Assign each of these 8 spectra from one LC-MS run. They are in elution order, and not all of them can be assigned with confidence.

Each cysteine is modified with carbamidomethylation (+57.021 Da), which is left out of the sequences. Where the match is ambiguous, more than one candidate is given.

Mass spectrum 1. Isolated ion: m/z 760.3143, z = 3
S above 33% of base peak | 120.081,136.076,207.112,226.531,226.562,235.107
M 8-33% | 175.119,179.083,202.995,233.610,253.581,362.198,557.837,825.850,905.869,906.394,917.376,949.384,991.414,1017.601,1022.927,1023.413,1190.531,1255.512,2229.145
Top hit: AYFSCTSAHTCSGDGNAM[Oxidation]VAR [0.90]
Mods: oxidation on M18
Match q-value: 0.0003
Observed mass: 2277.921 Da
Annotation: 120.081 (immonium F); 136.076 (immonium Y); 175.119 (y1); 207.112 (a2); 235.107 (b2); 825.850 (y16^2); 905.869 (y17^2); 949.384 (y18^2); 1022.927 (y19^2)

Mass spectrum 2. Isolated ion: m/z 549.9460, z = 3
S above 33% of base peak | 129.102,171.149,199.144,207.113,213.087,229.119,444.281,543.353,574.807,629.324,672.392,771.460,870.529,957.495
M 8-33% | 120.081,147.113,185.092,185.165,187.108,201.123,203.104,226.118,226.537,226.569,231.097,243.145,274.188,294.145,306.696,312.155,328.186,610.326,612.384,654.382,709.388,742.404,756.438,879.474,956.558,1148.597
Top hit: SFDVNKPGAEVDELK [0.60] or IPNPDYFEDLTPVK [0.15]
More than one sequence is compatible with the scan.
Observed mass: 1646.816 Da
Annotation under the best match: 120.081 (immonium F); 129.102 (y1-H2O); 147.113 (y1); 207.113 (a2); 957.495 (y9)
Looks chimeric with: ETVVEVPTVK, charge 2, m/z 550.81; its peaks: 231.097 (b2); 444.281 (y4); 543.353 (y5); 672.392 (y6); 771.460 (y7); 870.529 (y8)

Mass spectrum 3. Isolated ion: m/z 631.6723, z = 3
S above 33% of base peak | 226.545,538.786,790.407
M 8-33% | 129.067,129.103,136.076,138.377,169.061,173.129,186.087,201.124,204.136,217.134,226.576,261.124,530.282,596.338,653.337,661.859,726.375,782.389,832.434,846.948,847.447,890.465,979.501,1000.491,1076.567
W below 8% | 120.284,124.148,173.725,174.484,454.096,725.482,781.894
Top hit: ISIQEMPERAPAGQLPR [0.90]
Mods: none
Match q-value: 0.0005
Observed mass: 1891.995 Da
Annotation: 173.129 (a2); 201.124 (b2); 596.338 (y11^2); 653.337 (b12-H2O^2); 661.859 (y12^2); 726.375 (y13^2); 781.894 (y14-NH3^2); 782.389 (y14-NH3^2+i); 790.407 (y14^2); 846.948 (y15^2); 847.447 (y15^2+i); 890.465 (y16^2)

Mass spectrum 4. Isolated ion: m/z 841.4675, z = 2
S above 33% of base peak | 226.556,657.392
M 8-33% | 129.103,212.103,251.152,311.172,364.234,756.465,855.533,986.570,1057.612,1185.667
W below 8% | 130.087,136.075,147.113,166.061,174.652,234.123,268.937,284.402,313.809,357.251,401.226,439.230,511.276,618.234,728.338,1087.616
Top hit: VSPNVQAMVVPGSGLVK [0.90]
Mods: none
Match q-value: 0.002
Protein: 3-isopropylmalate dehydratase (FOMPIDRAFT_1036341, S8E9Z5)
Protein positions: 383-399
Observed mass: 1680.920 Da
Annotation: 129.103 (y1-H2O); 130.087 (y1-NH3); 147.113 (y1); 311.172 (int. PNV); 401.226 (int. AMVV); 439.230 (int. PNVQ); 657.392 (y7); 756.465 (y8); 855.533 (y9); 986.570 (y10); 1057.612 (y11); 1185.667 (y12)

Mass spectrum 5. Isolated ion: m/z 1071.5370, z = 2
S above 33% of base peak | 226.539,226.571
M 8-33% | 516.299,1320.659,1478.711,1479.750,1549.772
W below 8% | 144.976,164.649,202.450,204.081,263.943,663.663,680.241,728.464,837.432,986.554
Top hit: ATGSYIAGTNGYSNGIVPMLR [0.60]
Observed mass: 2141.059 Da
Annotation: 516.299 (y4); 986.554 (y9); 1320.659 (y12); 1549.772 (y15)

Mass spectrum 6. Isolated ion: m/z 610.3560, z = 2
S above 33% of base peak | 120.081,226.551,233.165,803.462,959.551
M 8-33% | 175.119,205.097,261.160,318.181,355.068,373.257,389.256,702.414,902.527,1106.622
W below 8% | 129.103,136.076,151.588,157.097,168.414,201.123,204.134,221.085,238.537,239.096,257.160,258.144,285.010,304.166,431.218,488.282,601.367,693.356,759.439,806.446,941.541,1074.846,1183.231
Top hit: IFGVTTLDVVR [0.99]
Mods: none
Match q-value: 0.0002
Observed mass: 1218.697 Da
Annotation: 120.081 (immonium F); 129.103 (int. GV-CO); 157.097 (int. GV); 175.119 (y1); 201.123 (int. VT); 205.097 (int. FG); 233.165 (a2); 257.160 (y2-NH3); 258.144 (int. GVT); 261.160 (b2); 304.166 (int. FGV); 318.181 (b3); 373.257 (y3); 488.282 (y4); 601.367 (y5); 702.414 (y6); 803.462 (y7); 902.527 (y8); 941.541 (y9-H2O); 959.551 (y9); 1106.622 (y10)

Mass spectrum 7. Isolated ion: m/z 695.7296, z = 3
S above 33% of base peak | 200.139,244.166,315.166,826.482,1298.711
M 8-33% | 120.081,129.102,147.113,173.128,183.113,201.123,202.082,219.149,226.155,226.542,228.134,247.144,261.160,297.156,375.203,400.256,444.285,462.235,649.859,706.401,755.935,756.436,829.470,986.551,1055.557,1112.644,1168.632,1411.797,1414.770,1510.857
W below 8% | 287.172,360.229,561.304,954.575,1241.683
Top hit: ISNIFVIGEGTKPWVSLPK [0.50] or ISNIFVLGEGTKPWVSLPK [0.50]
Leucine and isoleucine cannot be told apart here.
Observed mass: 2084.167 Da
Annotation under the best match: 120.081 (immonium F); 129.102 (y1-H2O); 147.113 (y1); 173.128 (a2); 183.113 (b2-H2O); 200.139 (int. NI-CO); 201.123 (b2); 202.082 (int. SN); 219.149 (int. FV-CO); 226.155 (y2-H2O); 228.134 (int. NI); 244.166 (y2); 247.144 (int. FV); 261.160 (int. IF); 287.172 (a3); 297.156 (b3-H2O); 315.166 (b3); 360.229 (int. IFV); 375.203 (int. NIF); 444.285 (y4); 462.235 (int. SNIF); 649.859 (y12^2); 706.401 (y13^2); 755.935 (y14^2); 756.436 (y14^2+i); 826.482 (y7); 829.470 (y15^2); 954.575 (y8); 986.551 (y18^2); 1112.644 (y10); 1241.683 (y11); 1298.711 (y12); 1411.797 (y13); 1510.857 (y14)

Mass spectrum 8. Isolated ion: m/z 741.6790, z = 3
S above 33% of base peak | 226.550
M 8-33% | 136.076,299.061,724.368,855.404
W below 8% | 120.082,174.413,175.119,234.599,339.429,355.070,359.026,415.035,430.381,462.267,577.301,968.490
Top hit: DGYYIQGQCGIIMFDVTSR [0.90]
Mods: only the fixed ones
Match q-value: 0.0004
Observed mass: 2222.015 Da
Annotation: 120.082 (immonium F); 136.076 (immonium Y); 175.119 (y1); 462.267 (y4); 577.301 (y5); 724.368 (y6); 855.404 (y7); 968.490 (y8)

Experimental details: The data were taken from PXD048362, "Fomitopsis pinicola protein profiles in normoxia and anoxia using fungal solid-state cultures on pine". The sample derives from Fomitopsis pinicola. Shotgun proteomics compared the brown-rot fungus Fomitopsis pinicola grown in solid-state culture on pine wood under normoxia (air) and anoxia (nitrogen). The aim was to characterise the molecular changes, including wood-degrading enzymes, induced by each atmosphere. Protein cleavage by trypsin. The instrument was Orbitrap Exploris 480.